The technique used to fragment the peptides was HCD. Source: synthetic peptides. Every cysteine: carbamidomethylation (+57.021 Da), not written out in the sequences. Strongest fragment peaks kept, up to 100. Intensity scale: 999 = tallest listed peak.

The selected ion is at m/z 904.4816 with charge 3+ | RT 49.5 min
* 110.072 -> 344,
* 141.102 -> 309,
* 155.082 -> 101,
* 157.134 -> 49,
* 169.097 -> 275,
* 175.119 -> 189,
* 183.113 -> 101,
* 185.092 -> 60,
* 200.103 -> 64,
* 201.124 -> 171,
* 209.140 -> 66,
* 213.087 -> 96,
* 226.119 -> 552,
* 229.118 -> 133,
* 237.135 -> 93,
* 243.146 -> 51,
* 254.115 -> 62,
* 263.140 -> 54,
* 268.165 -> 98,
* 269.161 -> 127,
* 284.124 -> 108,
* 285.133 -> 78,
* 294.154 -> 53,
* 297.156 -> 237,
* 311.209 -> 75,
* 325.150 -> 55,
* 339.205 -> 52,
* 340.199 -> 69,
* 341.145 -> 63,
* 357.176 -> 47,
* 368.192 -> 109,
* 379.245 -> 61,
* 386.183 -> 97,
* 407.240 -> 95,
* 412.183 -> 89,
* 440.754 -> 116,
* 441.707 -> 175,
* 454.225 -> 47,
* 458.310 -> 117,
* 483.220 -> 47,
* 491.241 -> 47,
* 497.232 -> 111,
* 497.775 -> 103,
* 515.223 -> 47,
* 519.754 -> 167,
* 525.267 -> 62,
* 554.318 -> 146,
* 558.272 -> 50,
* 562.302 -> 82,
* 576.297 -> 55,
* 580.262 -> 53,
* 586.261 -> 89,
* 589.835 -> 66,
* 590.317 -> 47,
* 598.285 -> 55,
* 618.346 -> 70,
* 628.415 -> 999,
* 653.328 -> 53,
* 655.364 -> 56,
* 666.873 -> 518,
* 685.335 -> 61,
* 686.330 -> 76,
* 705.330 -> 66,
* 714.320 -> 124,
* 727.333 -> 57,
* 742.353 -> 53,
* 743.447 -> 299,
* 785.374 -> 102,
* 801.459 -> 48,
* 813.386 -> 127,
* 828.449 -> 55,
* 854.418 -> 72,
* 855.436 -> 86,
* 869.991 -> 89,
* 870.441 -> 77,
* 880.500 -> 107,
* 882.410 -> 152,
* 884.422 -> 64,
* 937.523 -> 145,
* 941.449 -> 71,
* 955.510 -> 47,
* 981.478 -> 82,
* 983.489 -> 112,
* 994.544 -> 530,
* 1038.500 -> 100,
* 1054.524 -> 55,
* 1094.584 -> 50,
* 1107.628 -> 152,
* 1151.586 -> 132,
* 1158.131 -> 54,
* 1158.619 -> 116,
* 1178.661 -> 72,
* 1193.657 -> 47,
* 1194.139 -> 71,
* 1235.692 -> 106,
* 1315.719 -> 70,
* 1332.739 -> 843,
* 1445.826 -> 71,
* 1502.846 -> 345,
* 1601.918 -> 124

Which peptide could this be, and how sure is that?
LDPAGAAETFHVGLPGALGGHDGLGLLR (0.99)

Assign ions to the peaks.
628.415 is y6, 1332.739 is y14, 226.119 is internal PAG, 994.544 is y10, 666.873 is y14++, 1502.846 is y16, 110.072 is H immonium, 141.102 is internal PA-CO, 743.447 is y7, 169.097 is internal PA, 297.156 is internal PAGA, 175.119 is y1, 201.124 is a2, 1107.628 is y11, 554.318 is y11++, 937.523 is y9, 229.118 is b2, 1601.918 is y17, 458.310 is y4, 440.754 is y8++, 497.232 is internal PAGAAE, 368.192 is internal PAGAA, 284.124 is internal DPA, 880.500 is y8, 1235.692 is y13, 497.775 is y10++, 155.082 is internal PG, 268.165 is internal GLP, 386.183 is internal TFH, 213.087 is internal DP, 407.240 is internal HVGL, 237.135 is internal HV, 869.991 is y18++, 285.133 is internal FH, 1178.661 is y12, 1445.826 is y15, 618.346 is y13++, 1315.719 is y14-NH3, 589.835 is y12++, 209.140 is internal HV-CO, 200.103 is internal AGA, 341.145 is internal DPAG, 525.267 is b6, 185.092 is internal DP-CO, 828.449 is y26+++, 294.154 is internal HVG, 339.205 is internal LPGA, 801.459 is y17++, 454.225 is b5, 515.223 is internal ETFH